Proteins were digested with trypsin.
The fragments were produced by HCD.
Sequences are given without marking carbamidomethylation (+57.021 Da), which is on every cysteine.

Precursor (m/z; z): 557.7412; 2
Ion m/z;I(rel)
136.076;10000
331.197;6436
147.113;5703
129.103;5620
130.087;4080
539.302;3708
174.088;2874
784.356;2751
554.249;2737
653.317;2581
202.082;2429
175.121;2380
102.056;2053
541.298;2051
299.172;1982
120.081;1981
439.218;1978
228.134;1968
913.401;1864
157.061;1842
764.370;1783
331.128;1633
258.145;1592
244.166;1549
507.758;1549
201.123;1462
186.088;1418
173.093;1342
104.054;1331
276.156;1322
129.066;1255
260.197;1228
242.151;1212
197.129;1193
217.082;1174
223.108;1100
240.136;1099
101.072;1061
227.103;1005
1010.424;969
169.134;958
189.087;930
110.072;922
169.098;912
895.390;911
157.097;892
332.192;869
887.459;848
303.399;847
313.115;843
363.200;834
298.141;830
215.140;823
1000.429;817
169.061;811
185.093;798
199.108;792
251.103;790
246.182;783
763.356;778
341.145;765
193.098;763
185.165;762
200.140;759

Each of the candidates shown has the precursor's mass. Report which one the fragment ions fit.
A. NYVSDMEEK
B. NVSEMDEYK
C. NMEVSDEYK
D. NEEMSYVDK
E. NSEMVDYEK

E

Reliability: confident, 99%
Ion assignments: y(1) 147.11; y(2) 276.16; y(3) 439.22; y(4) 554.25; y(5) 653.32; y(6) 784.36; y(7) 913.40; y(8) 1000.43; b(2) 202.08; b(3) 331.13; y(1)-18 129.10; y(1)-17 130.09; y(2)-18 258.15; y(7)-18 895.39; b(3)-18 313.12; a(2) 174.09; SE-28 internal 189.09; SE internal 217.08; immonium E 102.06; immonium M 104.05; immonium Y 136.08